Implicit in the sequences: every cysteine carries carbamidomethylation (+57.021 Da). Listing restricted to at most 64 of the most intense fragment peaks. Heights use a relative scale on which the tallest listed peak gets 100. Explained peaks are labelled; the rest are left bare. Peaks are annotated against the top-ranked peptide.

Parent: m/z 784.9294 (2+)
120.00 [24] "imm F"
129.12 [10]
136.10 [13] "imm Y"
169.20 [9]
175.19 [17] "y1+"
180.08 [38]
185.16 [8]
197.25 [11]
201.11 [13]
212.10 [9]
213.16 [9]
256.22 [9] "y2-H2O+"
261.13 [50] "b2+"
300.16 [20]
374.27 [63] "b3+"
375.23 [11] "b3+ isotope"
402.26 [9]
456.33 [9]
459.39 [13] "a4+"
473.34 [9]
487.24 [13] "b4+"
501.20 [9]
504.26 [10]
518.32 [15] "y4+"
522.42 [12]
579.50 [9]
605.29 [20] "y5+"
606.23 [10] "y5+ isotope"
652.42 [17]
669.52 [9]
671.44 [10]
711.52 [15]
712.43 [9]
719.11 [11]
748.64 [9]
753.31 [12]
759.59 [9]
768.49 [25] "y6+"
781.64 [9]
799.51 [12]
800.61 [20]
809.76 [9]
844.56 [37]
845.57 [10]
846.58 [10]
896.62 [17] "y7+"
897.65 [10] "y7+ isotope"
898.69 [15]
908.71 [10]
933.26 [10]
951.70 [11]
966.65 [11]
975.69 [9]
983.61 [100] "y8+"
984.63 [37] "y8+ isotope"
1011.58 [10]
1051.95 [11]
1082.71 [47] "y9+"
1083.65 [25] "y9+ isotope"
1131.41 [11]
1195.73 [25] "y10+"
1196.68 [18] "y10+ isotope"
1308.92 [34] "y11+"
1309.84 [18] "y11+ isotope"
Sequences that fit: {"LM(ox)LLVSQYSPFVR": "99%"}
Chemical formula: C73H117N17O19S
Calculated monoisotopic mass: 1567.8432 Da
Intensity explained: 55%
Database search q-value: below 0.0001
From protein: Histone lysine methyltransferase, SET, putative (TGME49_292170, S8F0I2)
Location: 500-512
Species: Toxoplasma gondii
Precursor neutral mass: 1567.844 Da

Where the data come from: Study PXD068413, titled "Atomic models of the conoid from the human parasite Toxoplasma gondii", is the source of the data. Derived from Toxoplasma gondii. Proteins were proteolysed with trypsin. Recorded on Orbitrap Eclipse. Fragment masses are of low resolution, good to about 0.5 m/z.